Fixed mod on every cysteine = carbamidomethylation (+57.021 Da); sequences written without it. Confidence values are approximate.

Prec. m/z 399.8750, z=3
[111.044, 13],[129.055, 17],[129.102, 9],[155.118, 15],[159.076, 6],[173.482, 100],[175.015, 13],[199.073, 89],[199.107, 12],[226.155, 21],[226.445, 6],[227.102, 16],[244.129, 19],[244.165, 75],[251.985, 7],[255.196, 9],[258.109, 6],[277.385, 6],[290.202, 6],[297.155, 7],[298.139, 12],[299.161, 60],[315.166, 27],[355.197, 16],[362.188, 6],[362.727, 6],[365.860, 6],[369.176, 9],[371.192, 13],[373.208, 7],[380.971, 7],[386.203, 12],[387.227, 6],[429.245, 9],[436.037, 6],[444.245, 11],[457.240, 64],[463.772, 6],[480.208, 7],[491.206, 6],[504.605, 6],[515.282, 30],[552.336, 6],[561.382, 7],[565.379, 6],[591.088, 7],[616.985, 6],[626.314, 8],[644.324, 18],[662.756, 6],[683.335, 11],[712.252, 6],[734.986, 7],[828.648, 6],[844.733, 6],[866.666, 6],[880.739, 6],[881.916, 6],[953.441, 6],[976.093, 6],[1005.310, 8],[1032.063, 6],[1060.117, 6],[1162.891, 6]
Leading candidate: KDAAAPEAAEPK (confidence 99%)
Chemical formula: C51H84N14O19; Calculated mass: 1196.6037 Da; Explained intensity: 43%; Precursor neutral mass: 1196.603 Da; Order not shown by the fragments: K1-D2, P11-K12
Interpreted peaks: 129.102 y1-H2O, 226.155 y2-H2O, 227.102 b2-NH3, 244.129 b2, 244.165 y2, 258.109 int DAA, 297.155 b3-H2O, 298.139 b3-NH3, 315.166 b3, 355.197 y3-H2O, 362.188 y7-H2O++, 369.176 b4-NH3, 371.192 y7++, 373.208 y3, 386.203 b4, 429.245 a5, 444.245 y4, 457.240 b5, 515.282 y5, 626.314 y6-H2O, 644.324 y6, 683.335 b7

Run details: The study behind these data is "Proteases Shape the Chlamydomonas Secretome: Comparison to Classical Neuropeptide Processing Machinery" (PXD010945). Species of origin: Chlamydomonas reinhardtii. Conditions of this sample: material: soluble secretome of mating gametes; extract: SDS-PAGE gel slice, tryptic digest. The peptides come from proteins digested with trypsin. The peptide ions were fragmented by HCD; the mass spectrometer was Orbitrap Fusion.